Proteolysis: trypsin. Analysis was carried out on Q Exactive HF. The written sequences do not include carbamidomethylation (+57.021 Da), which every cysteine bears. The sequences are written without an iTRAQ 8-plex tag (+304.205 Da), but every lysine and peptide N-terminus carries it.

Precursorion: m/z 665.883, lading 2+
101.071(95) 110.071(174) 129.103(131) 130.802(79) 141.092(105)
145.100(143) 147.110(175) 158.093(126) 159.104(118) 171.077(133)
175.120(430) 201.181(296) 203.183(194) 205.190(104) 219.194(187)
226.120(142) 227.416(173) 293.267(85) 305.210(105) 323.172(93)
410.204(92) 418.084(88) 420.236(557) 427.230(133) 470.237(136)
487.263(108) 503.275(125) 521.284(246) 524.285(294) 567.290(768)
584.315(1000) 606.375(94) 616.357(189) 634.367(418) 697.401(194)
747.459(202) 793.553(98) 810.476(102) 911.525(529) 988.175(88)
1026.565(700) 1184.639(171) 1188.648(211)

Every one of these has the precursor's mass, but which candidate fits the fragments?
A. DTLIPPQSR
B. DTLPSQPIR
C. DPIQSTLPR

Answer: A
b and y ions matched: 10 for A, 7 for B and 3 for C.

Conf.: near certain, 99%
Fragment ions: imm(Q) = 101.071 | y1-NH3 = 158.093 | y1 = 175.120 | internal PQ = 226.120 | tag ion = 305.210 | internal PPQ = 323.172 | internal PPQS = 410.204 | b1 = 420.236 | y4-NH3 = 470.237 | y4 = 487.263 | b2-H2O = 503.275 | b2 = 521.284 | y5-NH3 = 567.290 | y5 = 584.315 | a3 = 606.375 | b3-H2O = 616.357 | b3 = 634.367 | y6 = 697.401 | b4 = 747.459 | y7 = 810.476 | y8 = 911.525